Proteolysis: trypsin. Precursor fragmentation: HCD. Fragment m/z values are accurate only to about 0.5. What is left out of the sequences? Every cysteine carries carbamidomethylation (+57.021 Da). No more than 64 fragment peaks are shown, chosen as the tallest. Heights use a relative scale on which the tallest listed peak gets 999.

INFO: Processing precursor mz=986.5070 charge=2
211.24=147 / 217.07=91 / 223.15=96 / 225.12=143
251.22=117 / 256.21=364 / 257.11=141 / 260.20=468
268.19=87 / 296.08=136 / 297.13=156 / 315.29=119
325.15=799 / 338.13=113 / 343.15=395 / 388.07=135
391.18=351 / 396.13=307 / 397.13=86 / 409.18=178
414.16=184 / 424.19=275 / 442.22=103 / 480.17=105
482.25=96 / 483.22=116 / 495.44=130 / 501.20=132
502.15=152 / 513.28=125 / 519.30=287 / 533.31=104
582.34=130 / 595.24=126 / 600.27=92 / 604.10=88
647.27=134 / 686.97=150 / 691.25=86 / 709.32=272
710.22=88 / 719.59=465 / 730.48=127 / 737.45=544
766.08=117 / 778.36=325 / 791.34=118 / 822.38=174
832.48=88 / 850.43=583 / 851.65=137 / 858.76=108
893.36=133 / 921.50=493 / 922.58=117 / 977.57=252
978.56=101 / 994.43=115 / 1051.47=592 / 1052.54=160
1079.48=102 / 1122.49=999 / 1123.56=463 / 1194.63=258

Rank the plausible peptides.
  GVVSVASHIAGTDMQQMIK - confident, 99%

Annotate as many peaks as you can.
260.20: y2; 391.18: y3; 519.30: y4; 647.27: y5; 778.36: y6; 893.36: y7; 994.43: y8; 1051.47: y9; 1122.49: y10; 686.97: y12(2+); 730.48: y13(2+); 766.08: y14(2+); 256.21: b3; 343.15: b4; 442.22: b5; 513.28: b6; 600.27: b7; 737.45: b8; 850.43: b9; 921.50: b10; 1079.48: b12; 1194.63: b13; 501.20: y4-H2O; 325.15: b4-H2O; 424.19: b5-H2O; 582.34: b7-H2O; 832.48: b9-H2O; 414.16: a5; 709.32: a8; 977.57: prec-H2O(2+); 922.58: b10 13C; 1052.54: y9 13C; 1123.56: y10 13C

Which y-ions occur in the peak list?
y2, y3, y4, y5, y6, y7, y8, y9, y10, y12, y13 and y14.

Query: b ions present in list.
b3, b4, b5, b6, b7, b8, b9, b10, b12 and b13.

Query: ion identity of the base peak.
m/z 1122.49 is due to y10, that is, the last 10 residues (AGTDMQQMIK), charge 1+.

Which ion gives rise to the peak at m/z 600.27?
Ion b7 is the peak at m/z 600.27: the first 7 residues (GVVSVAS), charge 1+.